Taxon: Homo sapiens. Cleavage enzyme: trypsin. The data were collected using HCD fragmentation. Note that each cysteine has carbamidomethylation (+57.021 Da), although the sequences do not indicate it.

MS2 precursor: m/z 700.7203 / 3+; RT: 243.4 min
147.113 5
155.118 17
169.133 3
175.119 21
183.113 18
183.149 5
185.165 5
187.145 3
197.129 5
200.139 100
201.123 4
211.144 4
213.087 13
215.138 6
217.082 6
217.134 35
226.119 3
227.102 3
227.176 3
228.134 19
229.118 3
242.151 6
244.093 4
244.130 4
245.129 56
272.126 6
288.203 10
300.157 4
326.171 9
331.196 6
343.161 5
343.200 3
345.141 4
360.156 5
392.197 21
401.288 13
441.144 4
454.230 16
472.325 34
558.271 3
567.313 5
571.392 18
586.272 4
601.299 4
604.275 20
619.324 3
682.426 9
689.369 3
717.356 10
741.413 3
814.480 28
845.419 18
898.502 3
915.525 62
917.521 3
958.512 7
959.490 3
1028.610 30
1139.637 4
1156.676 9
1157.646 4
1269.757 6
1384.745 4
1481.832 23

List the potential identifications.
NIPFFPDLQITDQVALLR
Posterior probability: 0.99

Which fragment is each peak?
175.119 y1+; 183.149 internal IP-CO; 187.145 internal IT-CO; 197.129 internal IT-H2O; 200.139 a2+; 201.123 internal DL-CO; 211.144 internal IP; 213.087 internal PD; 215.138 internal IT; 217.082 internal TD; 217.134 internal PF-CO; 227.176 internal LL; 228.134 b2+; 229.118 internal DL; 242.151 internal LQ; 244.093 internal DQ; 245.129 internal PF; 288.203 y2+; 326.171 internal PDL; 343.161 internal DQV; 343.200 internal QIT; 345.141 internal TDQ; 360.156 internal FPD; 392.197 internal PFF; 401.288 y3+; 454.230 internal PDLQ; 472.325 y4+; 567.313 internal PDLQI; 571.392 y5+; 604.275 internal PFFPD; 619.324 b5+; 682.426 y6-NH3+; 717.356 internal PFFPDL; 741.413 y13++; 814.480 y7+; 898.502 y8-NH3+; 915.525 y8+; 1028.610 y9+; 1139.637 y10-NH3+; 1156.676 y10+; 1269.757 y11+; 1481.832 y13+

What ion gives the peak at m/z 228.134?
It is b2+ at m/z 228.134: the first 2 residues (NI), charge 1+.